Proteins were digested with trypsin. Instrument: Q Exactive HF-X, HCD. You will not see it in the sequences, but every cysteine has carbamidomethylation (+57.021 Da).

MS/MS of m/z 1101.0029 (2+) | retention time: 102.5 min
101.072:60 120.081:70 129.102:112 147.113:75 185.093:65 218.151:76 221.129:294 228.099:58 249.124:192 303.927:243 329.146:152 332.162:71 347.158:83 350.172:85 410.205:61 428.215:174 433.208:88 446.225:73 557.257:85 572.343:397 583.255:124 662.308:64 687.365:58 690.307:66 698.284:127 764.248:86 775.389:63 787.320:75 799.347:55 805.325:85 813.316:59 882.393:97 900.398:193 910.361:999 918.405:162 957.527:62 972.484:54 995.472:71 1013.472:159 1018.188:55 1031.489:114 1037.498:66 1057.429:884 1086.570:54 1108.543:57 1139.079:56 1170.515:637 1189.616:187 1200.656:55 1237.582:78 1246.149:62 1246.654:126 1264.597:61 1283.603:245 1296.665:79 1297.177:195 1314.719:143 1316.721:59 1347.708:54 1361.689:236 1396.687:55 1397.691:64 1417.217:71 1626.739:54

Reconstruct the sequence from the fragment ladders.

A precursor at m/z 1101.0029 with charge 2+ means a neutral mass of 2199.991 Da.

Start at 19.018 (water plus a proton) and follow the y series from the C-terminus:
y1 147.113: +128.095 = K
y 583.255: +436.142 = residues not identified by this step
y 698.284: +115.029 = D
y 813.316: +115.032 = D
y 910.361: +97.045 = P
y 1057.429: +147.068 = F
y 1170.515: +113.086 = L/I
y 1283.603: +113.088 = L/I
y 1396.687: +113.084 = L/I
y 1626.739: +230.052 = maybe D + D
Last y ion to MH+: 574.26 = residues not identified by this step

The b series goes from the N-terminus, and its starting value is a proton (1.007):
b 347.158: +346.151 = residues not identified by this step
b 446.225: +99.067 = V
b 690.307: +244.082 = a gap that fits D + E, or M(+15.99) + P (order open)
b 805.325: +115.018 = D
b 918.405: +113.080 = L/I
b 1031.489: +113.084 = L/I

Between the cleavages of b 446.225 and y 1626.739, by the precursor mass: 129.04 = E
Between the cleavages of b 690.307 and y 1626.739, by the precursor mass: 115.04 = D

Result: <gap 346.151>VEDDLLLFPDD<gap 436.142>K, incomplete where a mass is shown. Read L as L or I.

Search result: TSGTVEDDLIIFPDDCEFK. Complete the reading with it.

TSGT accounts for the 346.151 gap (calc. 346.149).
C[+57.0215]EF accounts for the 436.142 gap (calc. 436.142).
Peptide mass: 2199.988 Da (calculated).

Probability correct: 0.99
Fragment matches: y_7 at 910.361; y_8 at 1057.429; y_9 at 1170.515; y_10 at 1283.603; b_9-H2O at 900.398; b_5-H2O at 428.215; b_9 at 918.405; b_10-H2O at 1013.472; b_4-H2O at 329.146; y_5 at 698.284; y_4 at 583.255; b_10 at 1031.489; y_1-H2O at 129.102; b_6-H2O at 557.257; b_8 at 805.325; b_4 at 347.158; y_1 at 147.113; b_8-H2O at 787.320; b_5 at 446.225; Imm-F at 120.081; b_7 at 690.307; y_11 M+1 at 1397.691; y_6 at 813.316; b_3-H2O at 228.099; y_11 at 1396.687; y_13 at 1626.739